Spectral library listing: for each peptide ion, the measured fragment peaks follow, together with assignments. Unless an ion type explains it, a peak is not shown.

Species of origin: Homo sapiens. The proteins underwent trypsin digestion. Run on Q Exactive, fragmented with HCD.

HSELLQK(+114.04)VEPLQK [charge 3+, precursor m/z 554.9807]
101.072 [287](Q immonium) 102.056 [105](E immonium) 110.072 [999](H immonium) 129.103 [486](y1-H2O) 130.087 [250](y1-NH3) 147.113 [297](y1) 183.150 [105](internal PL-CO) 199.181 [108](internal LL-CO) 201.124 [197](internal VE-CO) 211.144 [100](internal PL)
225.099 [207](b2) 227.176 [62](internal LL) 229.119 [64](internal VE) 242.150 [75](internal LQ) 257.161 [174](y2-H2O) 258.145 [379](y2-NH3) 275.172 [175](y2) 330.167 [66](internal SEL) 339.204 [164](internal PLQ) 354.141 [130](b3)
388.257 [60](y3) 467.226 [446](b4) 485.310 [539](y4) 552.315 [81](a5) 580.311 [305](b5) 596.342 [219](y5-H2O) 614.353 [159](y5) 690.360 [65](b6-H2O) 708.369 [186](b6) 713.423 [243](y6)
955.559 [65](y7)
P(correct): 99%

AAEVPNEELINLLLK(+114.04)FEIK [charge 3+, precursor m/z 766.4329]
102.056 [180](E immonium) 115.087 [408](a2) 120.081 [174](F immonium) 129.103 [88](y1-H2O) 130.087 [79](y1-NH3) 143.082 [999](b2) 147.113 [140](y1) 169.134 [45](internal VP-CO) 184.108 [36](internal PN-CO) 197.129 [53](internal VP)
200.140 [43](internal IN-CO) 201.087 [112](internal AE) 201.124 [165](internal EV-CO) 212.103 [198](internal PN) 215.139 [34](internal EL-CO) 228.135 [58](internal IN) 229.119 [91](internal EV) 243.135 [41](internal EL) 244.093 [70](internal NE) 244.130 [60](a3)
260.197 [134](y2) 272.125 [907](b3) 300.156 [42](internal AEV) 341.147 [228](internal PNE) 341.220 [62](internal LIN) 343.199 [111](a4) 371.194 [89](b4) 371.229 [48](y3-H2O) 373.136 [59](internal NEE) 389.241 [49](y3)
470.190 [229](internal PNEE) 519.257 [46](internal K(+114.04)FE) 536.310 [170](y4) 583.275 [201](internal PNEEL) 632.344 [64](internal LK(+114.04)FE) 696.359 [75](internal PNEELI) 778.448 [175](y5) 891.533 [163](y6) 964.049 [51](y15^2) 964.557 [70](y15^2 iso1)
1004.617 [162](y7) 1117.702 [56](y8) 1231.746 [140](y9) 1344.832 [73](y10) 1457.918 [33](y11)
P(correct): 99%

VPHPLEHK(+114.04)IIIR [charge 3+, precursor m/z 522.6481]
102.056 [70](E immonium) 110.072 [999](H immonium) 169.134 [99](a2) 175.119 [285](y1) 197.129 [138](b2) 288.203 [112](y2) 334.188 [74](b3) 401.288 [135](y3) 447.289 [123](y6^2) 457.275 [140](y10^3)
502.805 [88](y7-H2O^2) 514.372 [205](y4) 568.354 [66](y8^2) 616.879 [663](y9^2) 676.404 [107](y10-H2O^2) 756.510 [118](y5) 893.573 [83](y6) 1022.612 [99](y7) 1232.749 [60](y9)
P(correct): 99%

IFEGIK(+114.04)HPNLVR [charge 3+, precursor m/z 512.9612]
102.056 [50](E immonium) 110.072 [261](H immonium) 120.081 [999](F immonium) 175.119 [149](y1) 233.165 [237](a2) 261.160 [64](b2) 299.688 [32](y5^2) 334.140 [36](internal FEG) 489.288 [86](y7^2) 574.341 [100](y9^2)
598.369 [320](y5) 629.855 [72](y10-H2O^2) 638.861 [57](y10^2) 712.396 [35](y11^2) 712.898 [55](y11^2 iso1) 735.429 [174](y6) 977.564 [45](y7)
P(correct): 99%

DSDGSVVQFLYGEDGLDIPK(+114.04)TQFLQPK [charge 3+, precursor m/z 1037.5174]
101.072 [109](Q immonium) 120.081 [271](F immonium) 129.103 [215](y1-H2O) 130.087 [88](y1-NH3) 136.076 [340](Y immonium) 147.113 [189](y1) 175.072 [127](a2) 185.056 [197](b2-H2O) 203.067 [281](b2) 226.119 [187](internal QP)
226.155 [131](y2-H2O) 228.135 [429](internal VQ) 229.119 [87](internal LD) 233.165 [97](internal FL-CO) 242.077 [207](internal SDG-H2O) 244.166 [949](y2) 248.139 [91](internal QF-CO) 260.088 [326](internal SDG) 261.160 [114](internal FL) 276.135 [127](internal QF)
286.140 [135](internal DGL) 300.083 [189](b3-H2O) 318.094 [100](b3) 327.203 [102](internal VVQ) 354.215 [158](y3-H2O) 355.198 [208](y3-NH3) 357.104 [108](b4-H2O) 359.156 [95](internal DGSV) 372.224 [115](y3) 375.115 [210](b4)
375.204 [230](internal VQF) 389.219 [174](internal QFL) 401.169 [107](internal DGLD) 444.137 [471](b5-H2O) 462.147 [289](b5) 465.163 [102](internal YGED) 543.207 [516](b6-H2O) 561.217 [214](b6) 600.842 [753](y9^2) 632.380 [117](y5)
642.275 [90](b7-H2O) 657.384 [95](y10^2) 660.284 [124](b7) 760.434 [92](y6) 829.463 [165](internal PK(+114.04)TQFL) 861.485 [163](y7) 1200.678 [999](y9) 1313.760 [127](y10) 1428.787 [133](y11)
P(correct): 99%